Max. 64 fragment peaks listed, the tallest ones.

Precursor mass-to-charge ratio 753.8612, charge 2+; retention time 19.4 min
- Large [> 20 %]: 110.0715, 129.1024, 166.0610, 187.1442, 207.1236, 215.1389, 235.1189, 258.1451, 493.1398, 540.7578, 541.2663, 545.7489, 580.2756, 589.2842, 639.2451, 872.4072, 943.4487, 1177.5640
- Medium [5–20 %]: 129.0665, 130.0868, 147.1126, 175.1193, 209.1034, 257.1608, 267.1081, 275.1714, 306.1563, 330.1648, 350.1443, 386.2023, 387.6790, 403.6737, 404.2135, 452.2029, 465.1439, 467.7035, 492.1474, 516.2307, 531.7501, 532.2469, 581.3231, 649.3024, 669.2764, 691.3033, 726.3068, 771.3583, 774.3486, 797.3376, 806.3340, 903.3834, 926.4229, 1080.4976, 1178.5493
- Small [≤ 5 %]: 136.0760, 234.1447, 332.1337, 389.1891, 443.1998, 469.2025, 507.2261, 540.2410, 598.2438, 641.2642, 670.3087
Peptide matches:
1. TLDPHATTEHEQK (confident, 99%)
Mods: none
Molecular formula: C63H99N19O24
Mass error: -2.1 ppm
Matched intensity: 71%
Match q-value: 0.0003
Precursor neutral mass: 1505.708 Da
What each peak is: 110.0715 (imm(H)), 129.1024 (y1-H2O+), 130.0868 (y1-NH3+), 147.1126 (y1+), 187.1442 (a2+), 207.1236 (internal PH-CO), 209.1034 (internal HA), 215.1389 (b2+), 235.1189 (internal PH), 257.1608 (y2-H2O+), 258.1451 (y2-NH3+), 267.1081 (internal EH), 275.1714 (y2+), 306.1563 (internal PHA), 330.1648 (b3+), 350.1443 (internal DPH), 386.2023 (y3-H2O+), 404.2135 (y3+), 469.2025 (internal TTEH), 531.7501 (y9-H2O++), 532.2469 (y9-NH3++), 540.7578 (y9++), 541.2663 (y4+), 580.2756 (y10-H2O++), 589.2842 (y10++), 670.3087 (y5+), 771.3583 (y6+), 872.4072 (y7+), 926.4229 (y8-NH3+), 943.4487 (y8+), 1080.4976 (y9+), 1177.5640 (y10+)

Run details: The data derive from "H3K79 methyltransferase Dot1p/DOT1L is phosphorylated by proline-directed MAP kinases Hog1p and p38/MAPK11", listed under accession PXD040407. Species of origin: Saccharomyces cerevisiae. Sample details: material: purified Dot1p protein (gel band). Digestion protease: trypsin. The measurements were made on Q Exactive HF.